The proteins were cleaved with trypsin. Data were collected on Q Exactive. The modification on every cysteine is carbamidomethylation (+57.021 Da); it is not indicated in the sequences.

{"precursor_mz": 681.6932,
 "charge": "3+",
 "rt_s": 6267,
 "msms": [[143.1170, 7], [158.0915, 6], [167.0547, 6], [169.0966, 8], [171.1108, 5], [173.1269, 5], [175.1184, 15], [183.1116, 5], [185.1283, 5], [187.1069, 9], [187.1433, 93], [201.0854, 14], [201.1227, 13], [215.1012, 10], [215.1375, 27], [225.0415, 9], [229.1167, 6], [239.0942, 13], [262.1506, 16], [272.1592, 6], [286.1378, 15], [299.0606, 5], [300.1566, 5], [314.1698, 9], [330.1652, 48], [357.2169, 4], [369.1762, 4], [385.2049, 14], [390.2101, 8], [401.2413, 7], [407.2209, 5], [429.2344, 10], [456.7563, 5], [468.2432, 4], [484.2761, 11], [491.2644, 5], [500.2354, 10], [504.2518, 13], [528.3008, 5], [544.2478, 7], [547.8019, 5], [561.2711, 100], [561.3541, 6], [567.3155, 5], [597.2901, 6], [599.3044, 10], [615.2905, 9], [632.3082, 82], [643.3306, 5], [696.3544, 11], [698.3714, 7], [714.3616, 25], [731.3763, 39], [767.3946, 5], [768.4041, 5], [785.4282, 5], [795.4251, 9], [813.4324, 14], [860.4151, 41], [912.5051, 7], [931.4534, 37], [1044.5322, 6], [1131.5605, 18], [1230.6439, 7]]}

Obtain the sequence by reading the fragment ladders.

A precursor at m/z 681.6932 with charge 3+ means a neutral mass of 2042.058 Da.

Here is the y series, read from the C-terminus and starting from water plus a proton (19.018):
y1 175.1184: +156.1006 = R
y2 262.1506: +87.0322 = S
y3 390.2101: +128.0595 = Q
y4 504.2518: +114.0417 = N
y5 561.2711: +57.0193 = G
y6 632.3082: +71.0371 = A
y7 731.3763: +99.0681 = V
y8 860.4151: +129.0388 = E
y9 931.4534: +71.0383 = A
y10 1044.5322: +113.0788 = L/I
y11 1131.5605: +87.0283 = S
y12 1230.6439: +99.0834 = V
Last y ion to whole peptide (MH+): 812.42 = a gap that this step does not resolve

For the b series, read from the N-terminus and start from a proton (1.007):
b2 215.1375: +214.1302 = a gap that fits L/I + T (order open)
b3 330.1652: +115.0277 = D
b4 429.2344: +99.0692 = V
b5 528.3008: +99.0664 = V
b6 643.3306: +115.0298 = D
b7 714.3616: +71.0310 = A
b8 813.4324: +99.0708 = V
b9 912.5051: +99.0727 = V

These steps get as far as <214.1302>DVVDAVVSLAEVAGNQSR, leaving the gaps open. Any L could be I.

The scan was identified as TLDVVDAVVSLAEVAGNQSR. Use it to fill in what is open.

214.1302 Da is TL, whose residues add up to 214.132.
Total: 2042.064 Da calculated, 2042.058 Da from the precursor.

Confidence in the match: high, 99%
Labelled peaks: 143.1170 = internal AV-CO, 158.0915 = y1-NH3, 169.0966 = internal VS-H2O, 171.1108 = internal AV, 173.1269 = internal SL-CO, 175.1184 = y1, 183.1116 = internal SL-H2O, 185.1283 = internal LA, 187.1069 = internal VS, 187.1433 = a2, 201.0854 = internal AE, 201.1227 = internal SL, 215.1012 = internal DV, 215.1375 = b2, 229.1167 = internal LD, 262.1506 = y2, 272.1592 = internal SLA, 286.1378 = internal VDA, 300.1566 = internal AEV, 314.1698 = internal DVV, 330.1652 = b3, 385.2049 = internal VVDA, 390.2101 = y3, 401.2413 = a4, 429.2344 = b4, 504.2518 = y4, 528.3008 = b5, 544.2478 = y5-NH3, 561.2711 = y5, 615.2905 = y6-NH3, 632.3082 = y6, 643.3306 = b6, 696.3544 = b7-H2O, 714.3616 = b7, 731.3763 = y7, 795.4251 = b8-H2O, 813.4324 = b8, 860.4151 = y8, 912.5051 = b9, 931.4534 = y9, 1044.5322 = y10, 1131.5605 = y11, 1230.6439 = y12